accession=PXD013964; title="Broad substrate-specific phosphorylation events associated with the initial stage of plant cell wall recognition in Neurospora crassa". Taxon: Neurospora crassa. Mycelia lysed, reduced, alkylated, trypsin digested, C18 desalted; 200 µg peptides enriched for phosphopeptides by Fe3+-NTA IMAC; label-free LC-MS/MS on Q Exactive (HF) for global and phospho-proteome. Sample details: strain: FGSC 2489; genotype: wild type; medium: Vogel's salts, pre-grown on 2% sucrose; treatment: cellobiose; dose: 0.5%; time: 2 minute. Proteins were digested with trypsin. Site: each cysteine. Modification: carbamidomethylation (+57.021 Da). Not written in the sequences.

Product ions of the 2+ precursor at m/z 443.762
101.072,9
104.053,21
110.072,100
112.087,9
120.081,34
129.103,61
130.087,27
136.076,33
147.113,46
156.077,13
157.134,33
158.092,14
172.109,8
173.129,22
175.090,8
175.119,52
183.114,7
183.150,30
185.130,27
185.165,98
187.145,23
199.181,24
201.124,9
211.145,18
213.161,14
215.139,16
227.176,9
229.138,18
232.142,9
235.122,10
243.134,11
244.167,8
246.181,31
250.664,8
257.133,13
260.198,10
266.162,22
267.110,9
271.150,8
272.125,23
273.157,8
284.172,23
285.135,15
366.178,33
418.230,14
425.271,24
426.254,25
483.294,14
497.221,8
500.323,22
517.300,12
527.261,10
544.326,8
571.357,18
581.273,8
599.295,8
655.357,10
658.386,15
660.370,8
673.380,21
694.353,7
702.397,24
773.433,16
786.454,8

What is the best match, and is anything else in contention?
LAMAKQPK
P(correct): 0.95

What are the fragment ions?
y1-H2O+ = 129.103, y1+ = 147.113, a2+ = 157.134, y1-NH3+ = 130.087, b2+ = 185.130, y6+ = 702.397, y4+ = 500.323, Imm-M = 104.053, y5+ = 571.357, y7+ = 773.433, y4-NH3+ = 483.294, Imm-Q = 101.072, y2+ = 244.167, y4++ = 250.664

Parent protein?
Chromatin remodeling factor 5-1 (crf5-1, Q7SAC4), residues 139 to 146.